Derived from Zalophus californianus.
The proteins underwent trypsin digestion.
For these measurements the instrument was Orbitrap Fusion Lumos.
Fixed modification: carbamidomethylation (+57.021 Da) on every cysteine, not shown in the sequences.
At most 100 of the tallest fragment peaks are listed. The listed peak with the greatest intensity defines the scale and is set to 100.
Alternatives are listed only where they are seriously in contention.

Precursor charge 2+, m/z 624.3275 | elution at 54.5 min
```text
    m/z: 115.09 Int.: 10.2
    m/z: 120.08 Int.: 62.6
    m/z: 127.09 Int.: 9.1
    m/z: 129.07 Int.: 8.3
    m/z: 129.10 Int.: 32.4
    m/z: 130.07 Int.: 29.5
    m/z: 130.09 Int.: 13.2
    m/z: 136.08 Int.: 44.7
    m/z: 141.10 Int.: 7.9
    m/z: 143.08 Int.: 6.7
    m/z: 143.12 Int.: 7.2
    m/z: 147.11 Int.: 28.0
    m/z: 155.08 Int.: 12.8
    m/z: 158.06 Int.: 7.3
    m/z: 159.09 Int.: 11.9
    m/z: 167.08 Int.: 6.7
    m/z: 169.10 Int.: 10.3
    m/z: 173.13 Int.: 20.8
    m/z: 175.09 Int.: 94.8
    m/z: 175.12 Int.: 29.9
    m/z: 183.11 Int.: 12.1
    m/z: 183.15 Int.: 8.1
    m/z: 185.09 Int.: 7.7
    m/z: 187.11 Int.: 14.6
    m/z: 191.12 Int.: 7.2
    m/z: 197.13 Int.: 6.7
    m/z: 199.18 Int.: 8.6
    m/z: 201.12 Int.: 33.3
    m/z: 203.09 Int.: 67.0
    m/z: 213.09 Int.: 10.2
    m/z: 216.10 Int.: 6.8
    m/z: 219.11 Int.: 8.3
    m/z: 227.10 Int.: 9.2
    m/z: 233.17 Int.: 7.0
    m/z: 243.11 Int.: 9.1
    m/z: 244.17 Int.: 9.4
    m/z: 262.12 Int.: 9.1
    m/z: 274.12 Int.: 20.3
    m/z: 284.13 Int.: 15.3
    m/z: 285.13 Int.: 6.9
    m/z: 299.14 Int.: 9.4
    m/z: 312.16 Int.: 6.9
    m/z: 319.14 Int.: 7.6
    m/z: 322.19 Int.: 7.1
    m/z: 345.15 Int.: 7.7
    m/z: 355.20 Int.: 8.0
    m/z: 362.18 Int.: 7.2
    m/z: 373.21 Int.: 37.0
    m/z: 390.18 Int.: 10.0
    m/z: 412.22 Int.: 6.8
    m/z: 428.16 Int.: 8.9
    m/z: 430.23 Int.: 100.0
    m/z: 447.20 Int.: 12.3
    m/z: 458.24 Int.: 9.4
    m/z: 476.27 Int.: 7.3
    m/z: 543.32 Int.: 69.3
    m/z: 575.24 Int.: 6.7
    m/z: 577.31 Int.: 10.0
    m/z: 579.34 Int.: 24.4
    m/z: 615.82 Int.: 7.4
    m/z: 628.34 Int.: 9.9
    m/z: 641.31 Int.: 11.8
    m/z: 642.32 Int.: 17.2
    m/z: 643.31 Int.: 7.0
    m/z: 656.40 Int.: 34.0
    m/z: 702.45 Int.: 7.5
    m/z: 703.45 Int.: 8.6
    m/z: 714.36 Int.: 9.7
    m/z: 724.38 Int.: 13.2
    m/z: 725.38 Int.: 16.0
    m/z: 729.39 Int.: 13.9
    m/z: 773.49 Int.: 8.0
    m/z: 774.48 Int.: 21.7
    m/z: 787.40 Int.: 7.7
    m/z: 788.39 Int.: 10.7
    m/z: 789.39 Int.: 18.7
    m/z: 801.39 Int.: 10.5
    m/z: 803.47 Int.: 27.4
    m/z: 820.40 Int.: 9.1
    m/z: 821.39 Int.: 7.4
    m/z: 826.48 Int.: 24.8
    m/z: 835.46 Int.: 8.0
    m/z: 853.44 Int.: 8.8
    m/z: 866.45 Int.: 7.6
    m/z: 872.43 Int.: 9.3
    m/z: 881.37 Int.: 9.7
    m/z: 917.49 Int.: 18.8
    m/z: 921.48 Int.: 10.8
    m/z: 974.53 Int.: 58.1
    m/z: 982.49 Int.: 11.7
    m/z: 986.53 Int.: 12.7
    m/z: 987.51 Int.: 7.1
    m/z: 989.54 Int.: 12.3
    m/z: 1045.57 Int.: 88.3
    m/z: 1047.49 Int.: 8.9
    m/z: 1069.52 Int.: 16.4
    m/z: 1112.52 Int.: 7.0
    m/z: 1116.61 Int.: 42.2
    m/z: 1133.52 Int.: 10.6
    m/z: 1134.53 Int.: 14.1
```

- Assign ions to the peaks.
  y1+ +K: 147.11
y3+ +PE: 373.21
y4+ +G: 430.23
y5+ +L: 543.32
y6+ +I: 656.40
y7+ +F: 803.47
y9+ +GN: 974.53
y10+ +A: 1045.57
y11+ +A: 1116.61
b2+ +MA: 203.09
b3+ +A: 274.12
y1-H2O+: 129.10
y1-NH3+: 130.09
y3-H2O+: 355.20
y4-H2O+: 412.22
b5-NH3+: 428.16
b6-NH3+: 575.24
b8-NH3+: 801.39
a2+: 175.09
parent-NH3++: 615.82
internal-AA-CO: 115.09
internal-GP-CO: 127.09
internal-AG: 129.07
internal-AA: 143.08
internal-GP: 155.08
internal-PE: 227.10
internal-AGN: 243.11
internal-NF: 262.12
internal-GPE: 284.13
internal-GNF: 319.14
internal-AGNF: 390.18
imm F: 120.08

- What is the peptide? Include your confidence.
  MAAGNFILGPEK
Posterior probability: 99%

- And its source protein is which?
  Sulfhydryl oxidase (QSOX1, A0A6J2ES96), residues 557 to 568.